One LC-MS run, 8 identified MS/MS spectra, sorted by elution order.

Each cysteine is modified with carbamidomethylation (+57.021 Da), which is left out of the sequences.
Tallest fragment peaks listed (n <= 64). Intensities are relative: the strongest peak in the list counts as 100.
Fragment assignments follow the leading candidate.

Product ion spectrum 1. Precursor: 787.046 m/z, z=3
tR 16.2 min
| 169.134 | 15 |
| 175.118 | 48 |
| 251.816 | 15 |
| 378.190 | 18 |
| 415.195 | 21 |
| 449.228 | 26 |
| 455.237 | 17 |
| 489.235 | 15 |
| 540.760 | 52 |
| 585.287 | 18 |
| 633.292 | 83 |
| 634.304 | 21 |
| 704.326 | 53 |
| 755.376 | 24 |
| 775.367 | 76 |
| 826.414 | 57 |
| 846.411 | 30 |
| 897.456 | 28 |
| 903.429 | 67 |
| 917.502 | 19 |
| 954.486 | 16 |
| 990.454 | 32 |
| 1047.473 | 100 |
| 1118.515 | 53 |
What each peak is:
  175.12 y(1) +R
  489.24 y(5)
  633.29 y(7) +GS
  704.33 y(8) +A
  775.37 y(9) +A
  846.41 y(10) +A
  903.43 y(11) +G
  990.45 y(12) +S
  1047.47 y(13) +G
  1118.52 y(14) +A
  755.38 b(8)
  378.19 b(8)^2
  826.41 b(9) +A
  897.46 b(10) +A
  449.23 b(10)^2
  954.49 b(11) +G
  585.29 b(14)^2 +SGA
  415.20 y(4)-17
  540.76 b(13)-18^2
Shortlist:
#1 RAVGDQGAAAGSGAAAGSGAAAGSGAADR isolated at M+1 (confidence 0.99)
Molecular formula: C91H152N36O38; Cleavages seen: 15 of 28

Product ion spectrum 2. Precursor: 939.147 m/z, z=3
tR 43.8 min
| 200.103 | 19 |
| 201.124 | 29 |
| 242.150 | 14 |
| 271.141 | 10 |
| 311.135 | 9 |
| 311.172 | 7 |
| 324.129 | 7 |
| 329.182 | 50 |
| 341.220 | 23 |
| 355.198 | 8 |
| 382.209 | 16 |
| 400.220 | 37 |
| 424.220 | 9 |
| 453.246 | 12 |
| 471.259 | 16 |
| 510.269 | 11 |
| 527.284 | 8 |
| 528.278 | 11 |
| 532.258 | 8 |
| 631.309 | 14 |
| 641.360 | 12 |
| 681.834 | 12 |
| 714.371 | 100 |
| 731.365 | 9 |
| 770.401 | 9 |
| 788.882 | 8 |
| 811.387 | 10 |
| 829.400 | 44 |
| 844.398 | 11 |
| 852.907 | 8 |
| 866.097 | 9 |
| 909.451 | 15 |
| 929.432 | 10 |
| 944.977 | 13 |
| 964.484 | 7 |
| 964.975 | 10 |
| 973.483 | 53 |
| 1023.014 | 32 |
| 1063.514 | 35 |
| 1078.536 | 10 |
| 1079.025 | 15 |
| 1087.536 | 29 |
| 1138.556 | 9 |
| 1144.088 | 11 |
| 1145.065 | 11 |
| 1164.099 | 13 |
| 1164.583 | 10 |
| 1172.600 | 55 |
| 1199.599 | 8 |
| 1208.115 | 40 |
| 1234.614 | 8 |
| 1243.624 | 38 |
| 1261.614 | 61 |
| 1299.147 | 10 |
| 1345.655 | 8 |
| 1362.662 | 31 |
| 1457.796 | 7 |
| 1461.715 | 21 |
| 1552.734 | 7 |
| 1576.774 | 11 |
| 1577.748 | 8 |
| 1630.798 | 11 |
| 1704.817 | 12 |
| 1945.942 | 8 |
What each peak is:
  341.22 y(3) +PPK
  714.37 y(6) +GCR
  829.40 y(7) +N(+0.98)
  1063.51 y(9) +PH
  532.26 y(9)^2
  1261.61 y(11) +PT
  631.31 y(11)^2
  1362.66 y(12) +T
  681.83 y(12)^2
  1461.72 y(13) +V
  731.37 y(13)^2
  1576.77 y(14) +D
  788.88 y(14)^2
  1704.82 y(15) +Q
  852.91 y(15)^2
  909.45 y(16)^2 +I
  944.98 y(17)^2 +A
  1945.94 y(18) +G
  973.48 y(18)^2
  1023.01 y(19)^2 +V
  1087.54 y(20)^2 +E
  1144.09 y(21)^2 +L
  1172.60 y(22)^2 +G
  1208.12 y(23)^2 +A
  1243.62 y(24)^2 +A
  201.12 b(2) +SL
  329.18 b(3) +Q
  400.22 b(4) +A
  471.26 b(5) +A
  528.28 b(6) +G
  641.36 b(7) +L
  770.40 b(8) +E
  1345.66 y(12)-17
  844.40 y(15)-17^2
  964.48 y(18)-18^2
  964.98 y(18)-17^2
  1078.54 y(20)-18^2
  1079.03 y(20)-17^2
  1199.60 y(23)-17^2
  1234.61 y(24)-18^2
  1299.15 y(25)-17^2
  311.17 b(3)-18
  382.21 b(4)-18
  453.25 b(5)-18
  510.27 b(6)-18
  200.10 int(QA)
  242.15 int(LQ)
  271.14 int(QAA)
Shortlist:
#1 SLQAAGLEVGAIQDVTPTPHN(+0.98)GCRPPK isolated at M+1 (confidence 0.90)
Molecular formula: C120H196N36O40S; Cleavages seen: 19 of 26

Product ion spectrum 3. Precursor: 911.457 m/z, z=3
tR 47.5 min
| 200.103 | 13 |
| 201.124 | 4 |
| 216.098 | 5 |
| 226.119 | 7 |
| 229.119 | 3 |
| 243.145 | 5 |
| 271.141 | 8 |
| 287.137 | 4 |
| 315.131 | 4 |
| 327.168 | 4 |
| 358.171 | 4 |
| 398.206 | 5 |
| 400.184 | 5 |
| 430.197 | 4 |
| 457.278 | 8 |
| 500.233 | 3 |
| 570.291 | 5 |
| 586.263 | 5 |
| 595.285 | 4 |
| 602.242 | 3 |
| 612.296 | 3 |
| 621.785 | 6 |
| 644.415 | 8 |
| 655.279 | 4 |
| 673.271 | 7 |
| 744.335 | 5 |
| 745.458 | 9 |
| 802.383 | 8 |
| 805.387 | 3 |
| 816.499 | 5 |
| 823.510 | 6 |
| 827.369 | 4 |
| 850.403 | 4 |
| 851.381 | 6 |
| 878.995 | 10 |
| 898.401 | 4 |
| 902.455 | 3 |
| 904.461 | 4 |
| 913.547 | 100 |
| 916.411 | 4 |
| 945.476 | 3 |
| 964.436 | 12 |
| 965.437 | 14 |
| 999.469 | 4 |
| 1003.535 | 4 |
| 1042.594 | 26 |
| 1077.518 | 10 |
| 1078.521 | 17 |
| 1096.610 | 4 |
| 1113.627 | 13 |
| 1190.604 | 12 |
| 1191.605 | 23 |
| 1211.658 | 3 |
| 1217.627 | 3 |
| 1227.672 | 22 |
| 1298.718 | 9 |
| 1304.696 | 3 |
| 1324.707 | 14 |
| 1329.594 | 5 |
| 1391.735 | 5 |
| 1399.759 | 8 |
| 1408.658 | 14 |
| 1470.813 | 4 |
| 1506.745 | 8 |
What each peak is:
  644.42 y(6)
  745.46 y(7) +T
  816.50 y(8) +A
  913.55 y(9) +P
  457.28 y(9)^2
  1042.59 y(10) +E
  1113.63 y(11) +A
  1227.67 y(12) +N
  1298.72 y(13) +A
  1399.76 y(14) +T
  1470.81 y(15) +A
  200.10 b(3) +GAA
  271.14 b(4) +A
  400.18 b(5) +E
  602.24 b(7) +DS
  673.27 b(8) +A
  916.41 b(11) +ATA
  1096.61 y(11)-17
  655.28 b(8)-18
  827.37 b(10)-18
  898.40 b(11)-18
  243.15 a(4)
  201.12 int(SL)
  287.14 int(TAN)
  315.13 int(NAE)
  327.17 int(PATG)
  358.17 int(ATAN)
Shortlist:
#1 GAAAEDSAATATATAATANAEPATGSLLVR isolated at M+2 (confidence 0.99)
Molecular formula: C112H188N34O45; Cleavages seen: 16 of 29

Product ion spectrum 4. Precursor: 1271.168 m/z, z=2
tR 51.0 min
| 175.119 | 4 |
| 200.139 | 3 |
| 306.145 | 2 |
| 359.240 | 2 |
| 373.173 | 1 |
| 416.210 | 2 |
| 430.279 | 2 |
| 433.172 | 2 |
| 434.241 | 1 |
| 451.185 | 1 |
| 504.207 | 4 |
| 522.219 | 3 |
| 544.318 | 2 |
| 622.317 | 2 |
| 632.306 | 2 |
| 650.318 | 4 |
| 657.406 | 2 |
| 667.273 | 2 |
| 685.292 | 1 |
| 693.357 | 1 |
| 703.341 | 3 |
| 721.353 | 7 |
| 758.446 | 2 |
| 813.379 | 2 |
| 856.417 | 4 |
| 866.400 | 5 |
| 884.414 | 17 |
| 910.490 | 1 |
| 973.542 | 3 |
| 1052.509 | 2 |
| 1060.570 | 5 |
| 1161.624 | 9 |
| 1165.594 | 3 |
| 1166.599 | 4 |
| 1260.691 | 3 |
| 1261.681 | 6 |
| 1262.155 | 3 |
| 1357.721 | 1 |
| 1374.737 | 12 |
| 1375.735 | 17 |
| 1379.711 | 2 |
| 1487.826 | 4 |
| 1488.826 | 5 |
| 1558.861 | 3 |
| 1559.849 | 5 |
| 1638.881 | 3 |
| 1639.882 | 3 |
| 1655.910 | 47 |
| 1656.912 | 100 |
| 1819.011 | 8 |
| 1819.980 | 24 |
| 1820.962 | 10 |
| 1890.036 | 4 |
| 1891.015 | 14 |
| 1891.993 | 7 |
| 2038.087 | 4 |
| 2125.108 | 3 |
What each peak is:
  175.12 y(1) +R
  359.24 y(3) +AL
  430.28 y(4) +A
  544.32 y(5) +N
  657.41 y(6) +L
  758.45 y(7) +T
  973.54 y(9) +SQ
  1060.57 y(10) +S
  1161.62 y(11) +T
  1260.69 y(12) +V
  1374.74 y(13) +N
  1487.83 y(14) +I
  1558.86 y(15) +A
  1655.91 y(16) +P
  1890.04 y(18) +AY
  200.14 b(2) +AK
  416.21 b(4) +SE
  650.32 b(6) +SF
  721.35 b(7) +A
  884.41 b(8) +Y
  1052.51 b(10) +PA
  1165.59 b(11) +I
  1357.72 y(13)-17
  1638.88 y(16)-17
  632.31 b(6)-18
  703.34 b(7)-18
  866.40 b(8)-18
  622.32 a(6)
  693.36 a(7)
  856.42 a(8)
  306.15 int(SFA)
  451.19 int(SESF)
  1166.60 b(11) iso1
  1375.74 y(13) iso1
  1488.83 y(14) iso1
  1639.88 y(16)-17 iso1
  1656.91 y(16) iso1
Shortlist:
#1 AKSESFAYPAINVTSSQTLNAALR isolated at M+2 (confidence 0.95)
#2 AKSESFAYPAIN(+0.98)VTSSQTLNAALR isolated at M+1 (confidence 0.05)
Molecular formula: C111H179N31O37; Cleavages seen: 18 of 23

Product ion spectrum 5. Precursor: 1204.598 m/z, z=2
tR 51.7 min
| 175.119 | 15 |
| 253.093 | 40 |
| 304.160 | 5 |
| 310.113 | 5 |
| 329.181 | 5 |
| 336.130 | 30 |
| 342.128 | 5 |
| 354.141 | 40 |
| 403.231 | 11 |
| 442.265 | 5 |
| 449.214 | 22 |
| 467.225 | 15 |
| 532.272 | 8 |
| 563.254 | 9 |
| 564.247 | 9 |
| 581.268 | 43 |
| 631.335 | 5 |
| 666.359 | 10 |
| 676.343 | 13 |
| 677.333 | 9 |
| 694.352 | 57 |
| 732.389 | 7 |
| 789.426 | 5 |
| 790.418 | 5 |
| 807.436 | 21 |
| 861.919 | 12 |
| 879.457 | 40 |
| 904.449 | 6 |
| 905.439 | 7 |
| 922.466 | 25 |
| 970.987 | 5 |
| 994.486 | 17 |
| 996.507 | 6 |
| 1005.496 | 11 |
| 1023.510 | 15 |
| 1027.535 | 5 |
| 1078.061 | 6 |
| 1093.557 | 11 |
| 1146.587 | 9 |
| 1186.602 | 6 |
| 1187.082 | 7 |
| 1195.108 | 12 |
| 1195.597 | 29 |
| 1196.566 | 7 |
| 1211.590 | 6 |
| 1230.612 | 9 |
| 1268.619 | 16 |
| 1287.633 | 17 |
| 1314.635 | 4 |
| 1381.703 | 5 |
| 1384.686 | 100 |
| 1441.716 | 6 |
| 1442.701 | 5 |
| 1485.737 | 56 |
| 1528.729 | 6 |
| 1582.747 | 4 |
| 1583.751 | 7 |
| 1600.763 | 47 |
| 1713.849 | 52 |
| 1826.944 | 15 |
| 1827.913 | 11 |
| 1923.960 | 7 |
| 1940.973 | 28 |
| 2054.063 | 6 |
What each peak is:
  175.12 y(1) +R
  304.16 y(2) +E
  403.23 y(3) +V
  532.27 y(4) +E
  631.34 y(5) +V
  732.39 y(6) +T
  879.46 y(7) +F
  994.49 y(8) +D
  1093.56 y(9) +V
  1230.61 y(10) +H
  1287.63 y(11) +G
  1384.69 y(12) +P
  1485.74 y(13) +T
  1600.76 y(14) +D
  1713.85 y(15) +I
  1826.94 y(16) +I
  1940.97 y(17) +N
  970.99 y(17)^2
  2054.06 y(18) +I
  1027.54 y(18)^2
  1078.06 y(19)^2 +T
  1146.59 y(20)^2 +H
  253.09 b(2) +DH
  354.14 b(3) +T
  467.23 b(4) +I
  581.27 b(5) +N
  694.35 b(6) +I
  807.44 b(7) +I
  922.47 b(8) +D
  1023.51 b(9) +T
  1314.64 b(12) +PGH
  1528.73 b(14) +VD
  1582.75 y(14)-18
  1923.96 y(17)-17
  336.13 b(3)-18
  449.21 b(4)-18
  563.25 b(5)-18
  564.25 b(5)-17
  676.34 b(6)-18
  677.33 b(6)-17
  789.43 b(7)-18
  790.42 b(7)-17
  904.45 b(8)-18
  905.44 b(8)-17
  1005.50 b(9)-18
  666.36 a(6)
  1195.60 precursor-17^2
  329.18 int(TIN)
  442.27 int(TINI)
  1583.75 y(14)-18 iso1
Shortlist:
#1 DHTINIIDTPGHVDFTVEVER isolated at M+1 (confidence 0.99)
Molecular formula: C105H163N29O36; Cleavages seen: 20 of 20

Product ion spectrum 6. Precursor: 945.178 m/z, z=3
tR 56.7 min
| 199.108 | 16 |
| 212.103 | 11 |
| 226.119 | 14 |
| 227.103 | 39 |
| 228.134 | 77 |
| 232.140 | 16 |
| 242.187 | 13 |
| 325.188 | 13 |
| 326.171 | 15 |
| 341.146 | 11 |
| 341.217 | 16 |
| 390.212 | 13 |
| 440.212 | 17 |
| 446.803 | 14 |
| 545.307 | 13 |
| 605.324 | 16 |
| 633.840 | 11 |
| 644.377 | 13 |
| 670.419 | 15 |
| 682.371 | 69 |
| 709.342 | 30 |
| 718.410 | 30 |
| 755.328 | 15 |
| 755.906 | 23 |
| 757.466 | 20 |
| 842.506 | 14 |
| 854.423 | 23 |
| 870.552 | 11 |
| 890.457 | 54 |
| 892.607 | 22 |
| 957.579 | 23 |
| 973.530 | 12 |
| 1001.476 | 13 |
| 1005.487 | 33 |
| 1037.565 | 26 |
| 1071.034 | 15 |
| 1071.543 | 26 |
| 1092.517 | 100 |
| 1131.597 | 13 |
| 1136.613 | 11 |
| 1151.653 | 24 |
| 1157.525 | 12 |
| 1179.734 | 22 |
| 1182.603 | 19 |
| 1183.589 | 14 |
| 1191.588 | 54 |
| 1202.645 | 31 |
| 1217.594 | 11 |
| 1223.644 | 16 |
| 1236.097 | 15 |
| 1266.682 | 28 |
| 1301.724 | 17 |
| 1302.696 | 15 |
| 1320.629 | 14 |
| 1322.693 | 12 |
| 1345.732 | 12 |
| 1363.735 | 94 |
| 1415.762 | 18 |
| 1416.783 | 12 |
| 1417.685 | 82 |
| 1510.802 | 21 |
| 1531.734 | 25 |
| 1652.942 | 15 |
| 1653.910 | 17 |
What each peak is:
  232.14 y(2) +GR
  545.31 y(5) +LAE
  644.38 y(6) +V
  957.58 y(9) +SII
  1151.65 y(11) +GH
  1266.68 y(12) +D
  633.84 y(12)^2
  1363.74 y(13) +P
  682.37 y(13)^2
  1510.80 y(14) +F
  755.91 y(14)^2
  1182.60 y(21)^2
  228.13 b(2) +IN
  341.22 b(3) +I
  1037.57 b(9)
  1223.64 b(10) +W
  1345.73 y(13)-18
  325.19 int(PQV)
  440.21 int(PQVD)
Shortlist:
#1 INIKPQVDEWVFPDGHSIIVLAEGR isolated at M+1 (confidence 0.99)
Molecular formula: C130H202N34O37; Cleavages seen: 13 of 24

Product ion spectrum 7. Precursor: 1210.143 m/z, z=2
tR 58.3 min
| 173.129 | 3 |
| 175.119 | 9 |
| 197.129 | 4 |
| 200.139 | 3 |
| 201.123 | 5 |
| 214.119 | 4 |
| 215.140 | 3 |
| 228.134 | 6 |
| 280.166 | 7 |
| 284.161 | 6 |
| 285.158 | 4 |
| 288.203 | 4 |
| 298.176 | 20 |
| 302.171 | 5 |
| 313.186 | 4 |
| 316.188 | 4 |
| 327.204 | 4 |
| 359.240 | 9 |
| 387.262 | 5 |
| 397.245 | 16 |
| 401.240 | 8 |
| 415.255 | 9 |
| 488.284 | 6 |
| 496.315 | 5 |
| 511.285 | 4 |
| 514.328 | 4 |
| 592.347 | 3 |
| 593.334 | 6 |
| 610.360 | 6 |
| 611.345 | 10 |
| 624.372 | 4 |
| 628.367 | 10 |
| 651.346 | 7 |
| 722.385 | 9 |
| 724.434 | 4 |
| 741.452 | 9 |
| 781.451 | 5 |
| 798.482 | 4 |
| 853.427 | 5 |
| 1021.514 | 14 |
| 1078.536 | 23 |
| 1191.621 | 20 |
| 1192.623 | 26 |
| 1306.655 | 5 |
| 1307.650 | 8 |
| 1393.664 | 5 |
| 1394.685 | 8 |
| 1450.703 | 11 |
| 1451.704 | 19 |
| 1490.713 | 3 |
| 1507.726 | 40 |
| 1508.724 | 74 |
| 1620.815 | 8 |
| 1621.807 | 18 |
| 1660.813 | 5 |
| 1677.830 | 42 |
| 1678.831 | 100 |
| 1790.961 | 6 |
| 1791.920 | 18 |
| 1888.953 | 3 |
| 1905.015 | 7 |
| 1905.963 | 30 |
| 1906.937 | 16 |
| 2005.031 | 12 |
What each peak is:
  175.12 y(1) +R
  288.20 y(2) +L
  359.24 y(3) +A
  488.28 y(4) +E
  651.35 y(5) +Y
  722.39 y(6) +A
  853.43 y(7) +M
  1021.51 y(9) +PA
  1078.54 y(10) +G
  1191.62 y(11) +L
  1306.66 y(12) +D
  1450.70 y(14) +GS
  1507.73 y(15) +G
  1620.82 y(16) +I
  1677.83 y(17) +G
  215.14 b(2) +IT
  316.19 b(3) +T
  415.26 b(4) +V
  514.33 b(5) +V
  628.37 b(6) +N
  741.45 b(7) +I
  1660.81 y(17)-17
  197.13 b(2)-18
  298.18 b(3)-18
  397.25 b(4)-18
  496.32 b(5)-18
  610.36 b(6)-18
  611.35 b(6)-17
  781.45 b(8)-17
  387.26 a(4)
  173.13 int(TV-28)
  200.14 int(NI-28)
  201.12 int(TV)
  214.12 int(VN)
  228.13 int(NI)
  284.16 int(TTV-18)
  285.16 int(NIG)
  302.17 int(TTV)
  313.19 int(VVN)
  327.20 int(VNI)
  401.24 int(TTVV)
  1192.62 y(11) iso1
  1307.65 y(12) iso1
  1451.70 y(14) iso1
  1508.72 y(15) iso1
  1621.81 y(16) iso1
  1678.83 y(17) iso1
Shortlist:
#1 ITTVVNIGIGGSDLGPAMAYEALR isolated at M+1 (confidence 0.99)
Molecular formula: C106H176N28O34S; Cleavages seen: 20 of 23

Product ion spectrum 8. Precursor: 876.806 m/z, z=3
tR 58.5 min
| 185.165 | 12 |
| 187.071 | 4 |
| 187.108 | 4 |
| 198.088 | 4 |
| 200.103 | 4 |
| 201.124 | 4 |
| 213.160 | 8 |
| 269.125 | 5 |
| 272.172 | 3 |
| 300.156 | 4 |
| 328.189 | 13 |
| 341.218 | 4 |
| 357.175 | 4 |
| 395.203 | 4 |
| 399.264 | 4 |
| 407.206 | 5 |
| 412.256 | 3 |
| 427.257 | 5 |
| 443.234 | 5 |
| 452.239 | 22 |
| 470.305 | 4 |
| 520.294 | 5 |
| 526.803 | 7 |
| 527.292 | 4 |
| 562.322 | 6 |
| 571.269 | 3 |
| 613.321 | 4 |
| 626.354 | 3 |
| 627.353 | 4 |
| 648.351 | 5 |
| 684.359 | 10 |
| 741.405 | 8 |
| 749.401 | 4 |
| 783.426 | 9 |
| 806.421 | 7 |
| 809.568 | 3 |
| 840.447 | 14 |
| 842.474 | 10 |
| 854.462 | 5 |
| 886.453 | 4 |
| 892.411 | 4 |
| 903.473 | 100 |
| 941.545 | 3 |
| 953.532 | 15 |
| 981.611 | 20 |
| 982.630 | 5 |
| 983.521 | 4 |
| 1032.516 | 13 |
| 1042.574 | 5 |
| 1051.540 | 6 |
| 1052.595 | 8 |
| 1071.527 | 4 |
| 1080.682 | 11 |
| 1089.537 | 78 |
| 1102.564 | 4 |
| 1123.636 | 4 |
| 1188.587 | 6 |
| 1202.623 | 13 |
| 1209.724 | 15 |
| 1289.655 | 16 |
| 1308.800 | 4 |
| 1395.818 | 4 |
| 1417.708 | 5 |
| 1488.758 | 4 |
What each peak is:
  407.21 y(3) +TMR
  520.29 y(4) +L
  648.35 y(5) +Q
  749.40 y(6) +T
  806.42 y(7) +G
  213.16 b(2) +LV
  328.19 b(3) +D
  427.26 b(4) +V
  613.32 b(6) +GE
  684.36 b(7) +A
  783.43 b(8) +V
  840.45 b(9) +G
  953.53 b(10) +I
  1052.60 b(11) +V
  1123.64 b(12) +A
  395.20 y(7)-17^2
  185.17 a(2)
  399.26 a(4)
  300.16 int(EAV)
  341.22 int(AVGI)
  357.18 int(VGEA)
Shortlist:
#1 LVDVGEAVGIVAAQSIGEP(+15.99)GTQLTMR isolated at M+1 (confidence 0.85)
Molecular formula: C112H191N31O39S; Cleavages seen: 15 of 25

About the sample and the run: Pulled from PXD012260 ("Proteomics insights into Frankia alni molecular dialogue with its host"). Source organism: Frankia alni ACN14a. Experimental condition: strain: ACN14a. The peptides come from proteins digested with trypsin. Source instrument: Q Exactive.